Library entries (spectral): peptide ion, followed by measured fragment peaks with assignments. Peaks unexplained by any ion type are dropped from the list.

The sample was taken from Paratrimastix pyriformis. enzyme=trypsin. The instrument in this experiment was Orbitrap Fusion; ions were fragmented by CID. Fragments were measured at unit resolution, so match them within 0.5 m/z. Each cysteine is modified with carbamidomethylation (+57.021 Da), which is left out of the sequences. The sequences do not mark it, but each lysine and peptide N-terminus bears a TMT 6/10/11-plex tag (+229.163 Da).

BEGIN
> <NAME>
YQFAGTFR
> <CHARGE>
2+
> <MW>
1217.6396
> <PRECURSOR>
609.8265
peak_mz,int,Ion
365.31,15,a1
393.26,26,b1
480.17,12,y4
521.31,27,b2
551.17,17,y5
600.93,100,precursor-H2O 2+
668.20,28,b3
698.26,28,y6
739.34,39,b4
796.37,34,b5
808.37,13,y7-H2O
826.49,70,y7
879.48,26,b6-H2O
897.42,56,b6
1026.52,15,b7-H2O
1044.52,18,b7
END
Posterior probability: 99%

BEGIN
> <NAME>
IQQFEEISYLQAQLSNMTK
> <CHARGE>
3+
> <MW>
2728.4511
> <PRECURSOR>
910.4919
peak_mz,int,Ion
376.27,17,y1
477.32,25,y2
478.36,7,y2 13C
608.46,16,y3
675.42,24,b9-H2O 2+
722.29,17,y4
723.46,7,y4 13C
740.81,11,b10 2+
746.61,7,b4
809.37,34,y5
810.32,15,y5 13C
840.29,11,b12 2+
922.48,10,y6
961.44,100,b14 2+
1050.63,8,y7
1104.55,7,y8-NH3
1117.78,20,b7
1118.71,7,b7 13C
1121.68,7,y8
1178.02,32,b18 2+
1367.74,7,b9
1480.86,9,b10
END
Posterior probability: 99%

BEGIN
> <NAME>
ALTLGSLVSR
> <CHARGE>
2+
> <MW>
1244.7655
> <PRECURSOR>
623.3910
peak_mz,int,Ion
301.33,16,b1
414.33,15,b2
515.29,17,b3
543.33,11,y5-H2O
544.31,13,y5-NH3
601.29,22,y6-NH3
614.42,100,precursor-H2O 2+
618.24,10,y6
731.40,10,y7
754.49,16,b6-H2O
772.49,15,b6
832.52,20,y8
885.73,22,b7
945.54,26,y9
984.64,11,b8
END
Posterior probability: 99%

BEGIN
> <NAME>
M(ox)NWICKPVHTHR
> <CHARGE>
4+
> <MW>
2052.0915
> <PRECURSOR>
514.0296
peak_mz,int,Ion
175.27,10,y1
325.39,29,y5 2+
339.39,20,b3 2+
373.59,19,y6 2+
413.19,6,y3
422.02,7,y8 3+
459.74,6,y9 3+
491.37,13,b2
550.30,12,y4
552.52,13,y7 2+
623.49,11,y8-H2O 2+
627.20,13,b11 3+
632.52,100,y8 2+
654.29,21,b6 2+
677.18,17,b3
678.36,8,b3 13C
689.00,20,y9 2+
746.34,17,y6
747.40,9,y6 13C
752.60,9,b8 2+
END
Posterior probability: 99%

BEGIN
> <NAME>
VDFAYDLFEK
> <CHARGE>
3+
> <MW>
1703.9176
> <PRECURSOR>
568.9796
peak_mz,int,Ion
326.71,19,y3 2+
376.21,55,y1
377.16,6,y1 13C
383.36,7,y4 2+
413.25,5,b5 2+
440.80,2,y5 2+
470.76,17,b6 2+
487.26,5,y2-H2O
505.33,96,y2
506.26,11,y2 13C
527.35,98,b7 2+
600.85,100,b8 2+
652.52,63,y3
662.29,14,b4
663.38,3,b4 13C
665.38,35,b9 2+
765.46,2,y4
825.59,9,b5
940.49,46,b6
941.63,12,b6 13C
1053.57,35,b7
END
Posterior probability: 99%